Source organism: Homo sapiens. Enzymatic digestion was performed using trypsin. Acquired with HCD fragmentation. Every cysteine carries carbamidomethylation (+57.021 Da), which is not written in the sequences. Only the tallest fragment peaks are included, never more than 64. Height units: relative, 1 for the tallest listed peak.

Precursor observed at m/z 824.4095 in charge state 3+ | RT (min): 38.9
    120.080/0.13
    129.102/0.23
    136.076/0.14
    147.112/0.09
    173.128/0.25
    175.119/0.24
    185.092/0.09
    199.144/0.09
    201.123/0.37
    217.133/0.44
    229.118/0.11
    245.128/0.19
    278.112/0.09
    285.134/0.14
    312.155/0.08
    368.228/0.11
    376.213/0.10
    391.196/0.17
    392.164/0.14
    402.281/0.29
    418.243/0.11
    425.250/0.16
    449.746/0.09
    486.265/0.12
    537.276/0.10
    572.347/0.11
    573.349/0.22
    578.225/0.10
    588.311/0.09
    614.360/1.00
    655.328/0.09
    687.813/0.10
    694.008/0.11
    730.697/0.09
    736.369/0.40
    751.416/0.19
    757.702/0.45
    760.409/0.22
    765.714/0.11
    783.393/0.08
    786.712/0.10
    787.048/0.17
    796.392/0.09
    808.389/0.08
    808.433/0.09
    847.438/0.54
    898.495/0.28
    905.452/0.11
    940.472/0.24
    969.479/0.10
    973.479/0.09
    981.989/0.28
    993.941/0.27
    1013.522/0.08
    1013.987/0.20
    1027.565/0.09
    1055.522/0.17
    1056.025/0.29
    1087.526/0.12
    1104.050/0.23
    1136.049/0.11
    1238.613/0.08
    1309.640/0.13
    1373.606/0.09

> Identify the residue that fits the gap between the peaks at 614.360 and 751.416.
Peak-to-peak difference 137.056; matches histidine (H), residue mass 137.059.

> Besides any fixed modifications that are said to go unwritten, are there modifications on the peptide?
Yes. To report: oxidation on M5.

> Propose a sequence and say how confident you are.
- LSPFM[+15.9949]ADIRDAPQDFHPDRVK: 99%

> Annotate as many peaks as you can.
147.112  y1
402.281  y3
614.360  y5
751.416  y6
376.213  y6 2+
898.495  y7
449.746  y7 2+
1013.522  y8
1238.613  y10
655.328  y11 2+
847.438  y14 2+
940.472  y16 2+
1013.987  y17 2+
1087.526  y18 2+
1136.049  y19 2+
757.702  y19 3+
786.712  y20 3+
201.123  b2
129.102  y1-H2O
981.989  y17-CH4SO 2+
1055.522  y18-CH4SO 2+
1104.050  y19-CH4SO 2+
173.128  a2
392.164  internal PFM[+15.9949]
578.225  internal PFM[+15.9949]AD
120.080  imm F
787.048  y20 3+ isotope
1056.025  y18-CH4SO 2+ isotope